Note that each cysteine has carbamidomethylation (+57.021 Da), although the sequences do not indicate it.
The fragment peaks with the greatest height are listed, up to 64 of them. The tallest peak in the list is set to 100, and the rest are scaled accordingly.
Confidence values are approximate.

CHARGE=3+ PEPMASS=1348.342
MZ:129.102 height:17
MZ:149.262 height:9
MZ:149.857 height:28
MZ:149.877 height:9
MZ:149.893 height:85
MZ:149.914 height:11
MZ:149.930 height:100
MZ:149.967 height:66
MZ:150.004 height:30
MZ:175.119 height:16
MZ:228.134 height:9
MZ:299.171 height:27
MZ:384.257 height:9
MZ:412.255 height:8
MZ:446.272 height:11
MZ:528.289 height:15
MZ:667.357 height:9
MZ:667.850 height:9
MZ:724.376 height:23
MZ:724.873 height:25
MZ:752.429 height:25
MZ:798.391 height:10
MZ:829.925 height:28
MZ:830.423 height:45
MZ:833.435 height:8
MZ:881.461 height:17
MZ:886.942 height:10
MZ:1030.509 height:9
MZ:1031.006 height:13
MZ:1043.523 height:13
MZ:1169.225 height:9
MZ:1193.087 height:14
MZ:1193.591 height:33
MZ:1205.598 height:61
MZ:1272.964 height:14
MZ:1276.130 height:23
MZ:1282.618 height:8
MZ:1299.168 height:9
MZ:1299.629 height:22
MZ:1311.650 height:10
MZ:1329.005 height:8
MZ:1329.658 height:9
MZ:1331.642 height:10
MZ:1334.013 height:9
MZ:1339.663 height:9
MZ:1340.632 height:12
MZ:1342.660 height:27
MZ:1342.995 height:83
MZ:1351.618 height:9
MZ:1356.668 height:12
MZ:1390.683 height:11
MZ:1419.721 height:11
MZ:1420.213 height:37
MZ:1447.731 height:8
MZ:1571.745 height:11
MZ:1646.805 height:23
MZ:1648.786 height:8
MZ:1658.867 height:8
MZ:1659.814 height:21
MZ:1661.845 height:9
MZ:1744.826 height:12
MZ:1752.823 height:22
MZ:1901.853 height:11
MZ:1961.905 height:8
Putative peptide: LNALKPDNRIESEGGFIETWNPNNKPFQCAGVALSR
Assignment confidence: 90%
Modifications: only the fixed ones | Calculated monoisotopic mass: 4042.0119 Da | Matched intensity: 39% | Bond coverage: 13 of 35 | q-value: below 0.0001 | Residues whose order the peaks leave open: L1-N2, K5-D7, N8-E18, T19-W20, P22-N23, P26-Q28, C29-V32, A33-S35
Peak labels: 175.119 is y1, 446.272 is y4, 833.435 is y8, 1205.598 is y11, 667.357 is y12++, 724.376 is y13++, 829.925 is y15++, 886.942 is y16++, 1030.509 is y18++, 228.134 is b2, 299.171 is b3, 412.255 is b4, 752.429 is b7, 1193.087 is b21++, 1419.721 is b25++, 667.850 is b12-NH3++, 1342.660 is prec-NH3+++, 724.873 is y13++ M+1, 830.423 is y15++ M+1, 1031.006 is y18++ M+1, 1193.591 is b21++ M+1, 1342.995 is prec-NH3+++ M+1

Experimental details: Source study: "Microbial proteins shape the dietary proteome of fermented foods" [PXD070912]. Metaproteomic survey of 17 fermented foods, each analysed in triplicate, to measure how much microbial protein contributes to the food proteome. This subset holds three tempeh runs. The sample: material: tempeh; extract: SDS lysate, S-Trap tryptic peptides. Protein digestion was performed with trypsin. Acquisition details: instrument Orbitrap Exploris 480, fragmentation HCD.